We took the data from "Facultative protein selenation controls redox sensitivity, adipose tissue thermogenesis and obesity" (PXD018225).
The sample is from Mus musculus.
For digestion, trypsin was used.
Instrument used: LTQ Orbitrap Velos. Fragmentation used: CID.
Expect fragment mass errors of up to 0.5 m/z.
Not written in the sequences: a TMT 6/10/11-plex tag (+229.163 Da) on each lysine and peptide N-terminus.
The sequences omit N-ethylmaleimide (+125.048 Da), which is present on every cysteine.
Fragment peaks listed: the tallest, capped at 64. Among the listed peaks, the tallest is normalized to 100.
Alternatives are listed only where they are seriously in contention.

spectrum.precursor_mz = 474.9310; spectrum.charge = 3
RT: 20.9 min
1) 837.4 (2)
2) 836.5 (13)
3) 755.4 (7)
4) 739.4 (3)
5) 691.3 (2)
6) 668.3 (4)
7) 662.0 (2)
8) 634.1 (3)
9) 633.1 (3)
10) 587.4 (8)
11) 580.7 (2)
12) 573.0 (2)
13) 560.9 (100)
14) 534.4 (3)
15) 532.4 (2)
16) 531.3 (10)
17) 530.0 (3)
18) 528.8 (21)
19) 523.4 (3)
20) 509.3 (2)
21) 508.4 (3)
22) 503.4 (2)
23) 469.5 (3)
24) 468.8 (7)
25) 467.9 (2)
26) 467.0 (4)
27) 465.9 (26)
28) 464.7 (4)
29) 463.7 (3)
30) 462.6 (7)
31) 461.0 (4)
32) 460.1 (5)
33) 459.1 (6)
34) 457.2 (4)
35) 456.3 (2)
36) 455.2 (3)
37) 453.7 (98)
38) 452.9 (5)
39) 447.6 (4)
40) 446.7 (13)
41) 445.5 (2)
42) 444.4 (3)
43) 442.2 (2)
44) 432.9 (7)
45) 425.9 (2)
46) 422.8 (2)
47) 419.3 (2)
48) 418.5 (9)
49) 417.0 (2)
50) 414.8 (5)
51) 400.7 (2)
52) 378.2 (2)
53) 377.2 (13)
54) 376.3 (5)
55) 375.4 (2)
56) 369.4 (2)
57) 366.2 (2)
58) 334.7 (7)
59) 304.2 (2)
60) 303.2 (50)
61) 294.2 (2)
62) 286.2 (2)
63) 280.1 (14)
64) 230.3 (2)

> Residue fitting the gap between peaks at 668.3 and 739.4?
Observed difference: 71.1. Matching residue: alanine (A). Residue mass: 71.0.

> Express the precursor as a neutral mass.
Taking the proton mass 1.00728 off the m/z and then multiplying by 3 gives 1421.771 Da.

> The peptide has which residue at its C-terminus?
R, arginine.

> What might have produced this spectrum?
- M(ox)PLPAHLDQR (confidence 0.99)

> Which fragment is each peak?
303.2 y2; 531.3 y4; 668.3 y5; 334.7 y5++; 739.4 y6; 836.5 y7; 418.5 y7++; 377.2 b1; 587.4 b3; 755.4 b5; 446.7 b6++; 503.4 b7++; 560.9 b8++; 378.2 b1 M+1; 532.4 y4 M+1; 837.4 y7 M+1

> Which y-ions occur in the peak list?
y2, y4, y5, y6 and y7.

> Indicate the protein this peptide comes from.
Kelch domain-containing protein 7A (Klhdc7a, A2APT9), residues 380 to 389.